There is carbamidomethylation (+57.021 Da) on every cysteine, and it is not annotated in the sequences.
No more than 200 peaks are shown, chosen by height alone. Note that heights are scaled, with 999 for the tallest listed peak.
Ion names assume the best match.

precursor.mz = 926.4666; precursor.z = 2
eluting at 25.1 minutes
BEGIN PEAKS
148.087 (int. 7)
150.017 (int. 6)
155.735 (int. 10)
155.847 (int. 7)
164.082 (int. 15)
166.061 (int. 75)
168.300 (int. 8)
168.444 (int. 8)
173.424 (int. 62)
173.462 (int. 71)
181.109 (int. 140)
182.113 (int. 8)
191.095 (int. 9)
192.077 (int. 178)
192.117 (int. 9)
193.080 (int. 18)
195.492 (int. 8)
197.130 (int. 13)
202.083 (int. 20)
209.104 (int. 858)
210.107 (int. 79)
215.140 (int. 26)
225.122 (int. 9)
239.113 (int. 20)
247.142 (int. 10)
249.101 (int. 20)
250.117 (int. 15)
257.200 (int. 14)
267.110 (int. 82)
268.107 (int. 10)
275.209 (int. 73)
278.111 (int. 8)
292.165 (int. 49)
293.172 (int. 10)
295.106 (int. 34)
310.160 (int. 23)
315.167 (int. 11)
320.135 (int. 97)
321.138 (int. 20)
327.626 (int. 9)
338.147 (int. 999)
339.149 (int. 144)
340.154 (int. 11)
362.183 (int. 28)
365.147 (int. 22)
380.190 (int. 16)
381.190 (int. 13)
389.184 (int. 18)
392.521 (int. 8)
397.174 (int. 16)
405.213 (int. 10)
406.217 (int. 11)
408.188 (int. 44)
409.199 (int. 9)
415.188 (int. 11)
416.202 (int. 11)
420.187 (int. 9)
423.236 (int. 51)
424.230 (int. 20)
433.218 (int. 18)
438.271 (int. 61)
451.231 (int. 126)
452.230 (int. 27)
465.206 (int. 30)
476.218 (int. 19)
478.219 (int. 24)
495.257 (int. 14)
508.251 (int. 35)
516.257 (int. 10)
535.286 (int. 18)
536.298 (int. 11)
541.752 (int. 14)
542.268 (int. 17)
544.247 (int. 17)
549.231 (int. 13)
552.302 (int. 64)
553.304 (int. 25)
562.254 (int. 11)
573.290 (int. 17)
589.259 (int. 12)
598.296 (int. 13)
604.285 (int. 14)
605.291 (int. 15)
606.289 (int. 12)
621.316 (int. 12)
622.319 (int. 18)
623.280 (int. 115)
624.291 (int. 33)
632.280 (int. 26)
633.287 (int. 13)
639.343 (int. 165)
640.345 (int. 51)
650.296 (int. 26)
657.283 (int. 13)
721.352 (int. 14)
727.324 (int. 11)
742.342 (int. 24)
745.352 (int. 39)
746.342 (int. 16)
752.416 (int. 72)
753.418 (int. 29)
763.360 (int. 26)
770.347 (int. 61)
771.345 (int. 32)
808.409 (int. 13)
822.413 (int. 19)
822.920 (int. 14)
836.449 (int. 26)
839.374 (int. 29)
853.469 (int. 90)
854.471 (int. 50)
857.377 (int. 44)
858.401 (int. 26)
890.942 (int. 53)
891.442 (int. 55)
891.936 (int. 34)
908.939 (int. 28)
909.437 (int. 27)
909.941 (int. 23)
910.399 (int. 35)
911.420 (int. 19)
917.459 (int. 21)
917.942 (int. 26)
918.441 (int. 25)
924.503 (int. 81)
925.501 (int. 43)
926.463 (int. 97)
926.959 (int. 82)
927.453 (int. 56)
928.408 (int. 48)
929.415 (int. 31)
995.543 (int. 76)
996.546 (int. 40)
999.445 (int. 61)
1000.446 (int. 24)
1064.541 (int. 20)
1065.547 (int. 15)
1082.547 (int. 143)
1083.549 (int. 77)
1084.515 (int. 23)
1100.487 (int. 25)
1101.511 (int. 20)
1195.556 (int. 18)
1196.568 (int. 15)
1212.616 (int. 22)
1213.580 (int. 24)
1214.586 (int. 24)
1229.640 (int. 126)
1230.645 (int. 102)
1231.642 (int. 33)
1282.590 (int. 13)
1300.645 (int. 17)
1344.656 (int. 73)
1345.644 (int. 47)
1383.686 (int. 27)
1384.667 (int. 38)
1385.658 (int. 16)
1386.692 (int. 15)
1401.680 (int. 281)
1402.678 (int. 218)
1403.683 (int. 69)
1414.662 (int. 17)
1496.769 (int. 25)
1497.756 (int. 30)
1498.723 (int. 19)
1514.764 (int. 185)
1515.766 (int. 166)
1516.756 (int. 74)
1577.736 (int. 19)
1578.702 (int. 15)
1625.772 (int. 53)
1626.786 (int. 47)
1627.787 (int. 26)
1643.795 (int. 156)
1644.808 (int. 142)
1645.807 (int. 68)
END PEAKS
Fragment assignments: y2 +KK at 275.209 | y3 +Y at 438.271 | y4 +N at 552.302 | y5 +S at 639.343 | y6 +L at 752.416 | y7 +T at 853.469 | y8 +A at 924.503 | y9 +A at 995.543 | y11 +FS at 1229.640 | y12 +D at 1344.656 | y13 +G at 1401.680 | y14 +I at 1514.764 | y15 +E at 1643.795 | y15++ at 822.413 | y16++ +H at 890.942 | b2 +AH at 209.104 | b3 +E at 338.147 | b4 +I at 451.231 | b5 +G at 508.251 | b6 +D at 623.280 | b7 +F at 770.347 | b8 +S at 857.377 | b9 +A at 928.408 | b10 +A at 999.445 | b11 +T at 1100.487 | b12 +L at 1213.580 | b14 +SN at 1414.662 | b15 +Y at 1577.736 | y4-NH3 at 535.286 | y5-NH3 at 622.319 | y7-NH3 at 836.449 | y11-NH3 at 1212.616 | y13-H2O at 1383.686 | y13-NH3 at 1384.667 | y14-H2O at 1496.769 | y14-NH3 at 1497.756 | b2-H2O at 191.095 | b3-H2O at 320.135 | b4-H2O at 433.218 | b8-H2O at 839.374 | b8-H2O++ at 420.187 | b9-H2O at 910.399 | b11-H2O++ at 541.752 | b12-H2O at 1195.556 | b12-H2O++ at 598.296 | b13-H2O at 1282.590 | a2 at 181.109 | a4 at 423.236 | precursor-H2O++ at 917.459 | precursor-NH3++ at 917.942 | precursor++ at 926.463 | int SN at 202.083 | int TL at 215.140 | int HE-CO at 239.113 | int NY-CO at 250.117 | int HE at 267.110 | int NY at 278.111 | int YK at 292.165 | int LSN at 315.167 | int HEI-H2O at 362.183 | int SNY at 365.147 | int HEI at 380.190 | a2 iso1 at 182.113 | b2 iso1 at 210.107 | b3-H2O iso1 at 321.138 | b3 iso1 at 339.149 | b3 iso2 at 340.154 | b4 iso1 at 452.230 | y4 iso1 at 553.304 | y5 iso1 at 640.345 | y6 iso1 at 753.418 | b7 iso1 at 771.345 | y15++ iso1 at 822.920 | y7 iso1 at 854.471 | y16++ iso1 at 891.442 | y16++ iso2 at 891.936 | precursor-NH3++ iso1 at 918.441 | y8 iso1 at 925.501 | precursor++ iso1 at 926.959 | precursor++ iso2 at 927.453 | b9 iso1 at 929.415 | y9 iso1 at 996.546 | b10 iso1 at 1000.446 | b12-H2O iso1 at 1196.568 | b12 iso1 at 1214.586 | y11 iso1 at 1230.645 | y11 iso2 at 1231.642 | y13 iso1 at 1402.678 | y13 iso2 at 1403.683 | y14 iso1 at 1515.766 | y14 iso2 at 1516.756 | y15 iso1 at 1644.808 | y15 iso2 at 1645.807
Candidate: AHEIGDFSAATLSNYKK
Reliability: confident
Calculated monoisotopic mass: 1850.9163 Da
Precursor mass error: +1.3 ppm
Matched intensity: 78%
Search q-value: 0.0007
From protein: FAD dependent oxidoreductase (fixC, D5REM2)
Species: Fusobacterium nucleatum
Measured neutral mass: 1850.919 Da
Residues the ladder does not order: none

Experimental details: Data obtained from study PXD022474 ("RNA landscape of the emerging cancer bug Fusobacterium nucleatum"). This one is from Fusobacterium nucleatum subsp. nucleatum ATCC 23726. Protease for the digest: trypsin. Data were collected with HCD fragmentation on Orbitrap Fusion.